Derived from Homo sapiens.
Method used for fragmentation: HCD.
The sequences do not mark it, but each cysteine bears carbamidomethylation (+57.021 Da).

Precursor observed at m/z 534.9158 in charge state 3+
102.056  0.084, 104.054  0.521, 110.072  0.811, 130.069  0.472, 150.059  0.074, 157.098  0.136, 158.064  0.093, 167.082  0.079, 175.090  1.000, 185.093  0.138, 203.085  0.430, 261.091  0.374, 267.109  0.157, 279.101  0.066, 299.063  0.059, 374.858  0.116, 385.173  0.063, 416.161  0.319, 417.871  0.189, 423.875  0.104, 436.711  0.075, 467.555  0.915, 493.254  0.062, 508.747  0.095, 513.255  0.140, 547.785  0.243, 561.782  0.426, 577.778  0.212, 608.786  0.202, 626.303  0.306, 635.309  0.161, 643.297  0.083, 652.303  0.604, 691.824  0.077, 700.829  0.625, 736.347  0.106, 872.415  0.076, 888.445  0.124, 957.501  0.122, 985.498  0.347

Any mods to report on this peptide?
No.

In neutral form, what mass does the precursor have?
Mass (neutral) 1601.726 Da, computed as (m/z − 1.00728) × 3.

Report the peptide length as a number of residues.
Its length is 14 residues.

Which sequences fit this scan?
MAPSAEERTTIHEM
Probability correct: 99%

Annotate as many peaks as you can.
150.059: y1; 279.101: y2; 416.161: y3; 508.747: y8(2+); 608.786: y10(2+); 652.303: y11(2+); 700.829: y12(2+); 467.555: y12(3+); 736.347: y13(2+); 203.085: b2; 261.091: y2-H2O; 643.297: y11-H2O(2+); 691.824: y12-H2O(2+); 175.090: a2; 157.098: internal PS-CO; 167.082: internal PS-H2O; 185.093: internal PS; 267.109: internal HE; 385.173: internal PSAE; 102.056: Imm-E; 104.054: Imm-M; 110.072: Imm-H